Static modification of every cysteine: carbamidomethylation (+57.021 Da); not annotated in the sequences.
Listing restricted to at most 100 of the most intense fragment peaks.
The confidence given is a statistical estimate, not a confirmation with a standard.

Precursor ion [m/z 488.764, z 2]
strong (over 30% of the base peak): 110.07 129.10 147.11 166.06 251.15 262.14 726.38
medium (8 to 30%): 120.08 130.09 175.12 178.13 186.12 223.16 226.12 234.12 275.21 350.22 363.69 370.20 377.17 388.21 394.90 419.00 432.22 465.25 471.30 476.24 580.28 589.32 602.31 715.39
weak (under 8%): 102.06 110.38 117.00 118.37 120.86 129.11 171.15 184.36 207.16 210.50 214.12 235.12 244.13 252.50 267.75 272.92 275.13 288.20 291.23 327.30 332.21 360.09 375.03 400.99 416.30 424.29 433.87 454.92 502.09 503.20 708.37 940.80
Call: LHHLVDDK
Chance of being right: 0.99
PTMs: none
Elemental formula: C43H69N13O13
Bond coverage: 7 of 7
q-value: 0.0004
Precursor neutral mass: 975.513 Da
Fragment assignments: 251.15 b2; 726.38 y6; 262.14 y2; 110.07 imm(H); 129.10 y1-H2O; 147.11 y1; 223.16 a2; 432.22 y7^2; 130.09 y1-NH3; 465.25 HLVD internal; 476.24 y4; 589.32 y5; 388.21 b3; 715.39 b6; 370.20 b3-H2O; 350.22 HLV internal; 377.17 y3; 363.69 y6^2; 708.37 y6-H2O; 275.13 HH internal; 244.13 y2-H2O

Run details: Species listed for the study: Homo sapiens and Mycobacterium tuberculosis H37Rv. Recorded for this sample: material: exhaled breath condensate; extract: total protein, trypsin digest. Protease used: trypsin. Source instrument: Q Exactive HF-X.